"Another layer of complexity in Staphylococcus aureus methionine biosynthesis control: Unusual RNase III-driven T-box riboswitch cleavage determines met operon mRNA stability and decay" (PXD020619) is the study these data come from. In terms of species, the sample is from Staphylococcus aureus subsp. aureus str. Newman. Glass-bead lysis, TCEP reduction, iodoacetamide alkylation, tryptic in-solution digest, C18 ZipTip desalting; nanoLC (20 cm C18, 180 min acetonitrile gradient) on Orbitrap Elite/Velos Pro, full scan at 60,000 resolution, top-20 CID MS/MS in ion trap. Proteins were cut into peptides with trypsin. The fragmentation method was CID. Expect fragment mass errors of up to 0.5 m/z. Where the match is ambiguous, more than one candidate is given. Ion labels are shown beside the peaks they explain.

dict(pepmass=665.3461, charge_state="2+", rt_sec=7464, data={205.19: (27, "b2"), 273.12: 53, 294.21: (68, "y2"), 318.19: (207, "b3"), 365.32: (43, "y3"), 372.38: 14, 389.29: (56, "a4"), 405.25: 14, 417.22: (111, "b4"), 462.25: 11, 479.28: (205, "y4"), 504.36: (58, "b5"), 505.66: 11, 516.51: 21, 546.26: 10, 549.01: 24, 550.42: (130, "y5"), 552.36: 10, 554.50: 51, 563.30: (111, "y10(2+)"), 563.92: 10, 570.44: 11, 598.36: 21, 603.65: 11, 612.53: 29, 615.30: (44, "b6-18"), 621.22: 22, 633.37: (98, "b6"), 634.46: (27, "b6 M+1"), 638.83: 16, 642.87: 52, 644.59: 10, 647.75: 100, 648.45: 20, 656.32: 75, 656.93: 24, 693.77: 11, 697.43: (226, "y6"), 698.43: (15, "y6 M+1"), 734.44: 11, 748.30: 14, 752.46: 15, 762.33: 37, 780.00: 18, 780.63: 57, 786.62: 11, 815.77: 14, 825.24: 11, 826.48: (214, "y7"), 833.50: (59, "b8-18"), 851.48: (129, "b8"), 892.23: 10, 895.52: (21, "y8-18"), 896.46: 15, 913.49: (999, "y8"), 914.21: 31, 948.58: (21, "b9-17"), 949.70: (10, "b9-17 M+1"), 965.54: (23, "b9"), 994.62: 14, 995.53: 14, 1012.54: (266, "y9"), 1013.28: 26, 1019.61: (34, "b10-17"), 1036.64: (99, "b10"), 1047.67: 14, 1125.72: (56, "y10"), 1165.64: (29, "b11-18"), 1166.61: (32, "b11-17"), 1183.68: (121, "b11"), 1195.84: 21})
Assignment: GFLVSEFANAFK (confidence 99%)
Matched intensity: 79%; Source protein: Uncharacterized protein (NWMN_2091, A0A0H3KI57); Location: 272-283; Organism: Staphylococcus aureus